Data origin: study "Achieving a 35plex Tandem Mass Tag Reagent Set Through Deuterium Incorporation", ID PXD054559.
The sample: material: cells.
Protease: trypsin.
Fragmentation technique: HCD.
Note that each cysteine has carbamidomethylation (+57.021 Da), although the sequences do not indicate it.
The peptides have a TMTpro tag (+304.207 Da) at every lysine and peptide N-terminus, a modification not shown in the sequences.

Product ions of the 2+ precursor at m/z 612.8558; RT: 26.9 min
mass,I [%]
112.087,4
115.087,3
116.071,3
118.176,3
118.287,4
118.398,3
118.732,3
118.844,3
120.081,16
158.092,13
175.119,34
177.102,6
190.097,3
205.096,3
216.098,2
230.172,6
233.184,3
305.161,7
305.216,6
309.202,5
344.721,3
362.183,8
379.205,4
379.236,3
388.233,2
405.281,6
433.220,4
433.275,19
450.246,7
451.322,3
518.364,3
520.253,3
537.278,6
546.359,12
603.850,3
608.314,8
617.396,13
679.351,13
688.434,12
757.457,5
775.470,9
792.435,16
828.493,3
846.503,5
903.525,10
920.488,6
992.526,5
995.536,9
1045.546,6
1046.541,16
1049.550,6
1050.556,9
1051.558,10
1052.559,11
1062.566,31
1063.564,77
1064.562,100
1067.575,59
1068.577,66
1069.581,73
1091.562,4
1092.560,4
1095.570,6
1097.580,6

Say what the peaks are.
175.119: y1 +R | 379.205: y3 +GF | 450.246: y4 +A | 537.278: y5 +S | 608.314: y6 +A | 679.351: y7 +A | 792.435: y8 +L | 433.275: b1 +Q | 546.359: b2 +L | 617.396: b3 +A | 688.434: b4 +A | 775.470: b5 +S | 846.503: b6 +A | 903.525: b7 +G | 158.092: y1-NH3 | 305.161: y2-NH3 | 362.183: y3-NH3 | 433.220: y4-NH3 | 520.253: y5-NH3 | 757.457: b5-H2O | 828.493: b6-H2O | 405.281: a1 | 518.364: a2 | 603.850: precursor-H2O++ | 216.098: internal-SAG | 112.087: imm(R-NH3) | 120.081: imm(F) | 305.216: tag ion

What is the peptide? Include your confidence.
QLAASAGFR, probability 99%

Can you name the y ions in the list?
y1, y3, y4, y5, y6, y7 and y8.

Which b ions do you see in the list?
b1, b2, b3, b4, b5, b6 and b7.